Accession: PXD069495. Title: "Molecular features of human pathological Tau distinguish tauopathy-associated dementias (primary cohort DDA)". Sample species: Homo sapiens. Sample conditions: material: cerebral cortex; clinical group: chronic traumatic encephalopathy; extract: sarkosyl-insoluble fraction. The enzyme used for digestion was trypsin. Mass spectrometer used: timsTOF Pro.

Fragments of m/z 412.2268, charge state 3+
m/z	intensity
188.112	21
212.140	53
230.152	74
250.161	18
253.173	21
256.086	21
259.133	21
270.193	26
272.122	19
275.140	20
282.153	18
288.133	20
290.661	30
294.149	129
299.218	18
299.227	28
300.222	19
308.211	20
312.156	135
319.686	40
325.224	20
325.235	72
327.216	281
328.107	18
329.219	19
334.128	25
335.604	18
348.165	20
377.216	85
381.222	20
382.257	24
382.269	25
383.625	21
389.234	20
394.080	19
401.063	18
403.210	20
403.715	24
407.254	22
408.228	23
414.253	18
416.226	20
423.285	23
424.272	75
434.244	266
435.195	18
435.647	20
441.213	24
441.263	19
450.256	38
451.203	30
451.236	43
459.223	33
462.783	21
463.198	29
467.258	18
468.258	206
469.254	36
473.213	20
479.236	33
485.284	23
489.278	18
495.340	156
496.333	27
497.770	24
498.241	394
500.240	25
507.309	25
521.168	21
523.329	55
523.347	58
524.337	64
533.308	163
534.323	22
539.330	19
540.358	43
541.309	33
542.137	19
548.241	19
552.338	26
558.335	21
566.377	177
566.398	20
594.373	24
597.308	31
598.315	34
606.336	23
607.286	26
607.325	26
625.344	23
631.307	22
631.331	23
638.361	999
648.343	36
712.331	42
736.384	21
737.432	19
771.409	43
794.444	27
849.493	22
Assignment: GLRPVDVGFM(ox)K
Match probability: 0.99
Mods: oxidation on M10; Formula: C55H91N15O15S; Theoretical neutral mass: 1233.6540 Da; Bonds covered: 7 of 10; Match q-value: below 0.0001; Cleavage: one end was not made by the enzyme
Peak identities:
230.152  y2-CH4SO+
294.149  y2+
299.218  a3+
312.156  int PVD
319.686  b6++
327.216  b3+
377.216  y3-CH4SO+
424.272  b4+
434.244  y4-CH4SO+
441.213  y3+
451.203  int VGFM(ox)
468.258  int RPVD
495.340  a5+
498.241  y4+
523.329  b5+
533.308  y5-CH4SO+
597.308  y5+
638.361  b6+
712.331  y6+
737.432  b7+
794.444  b8+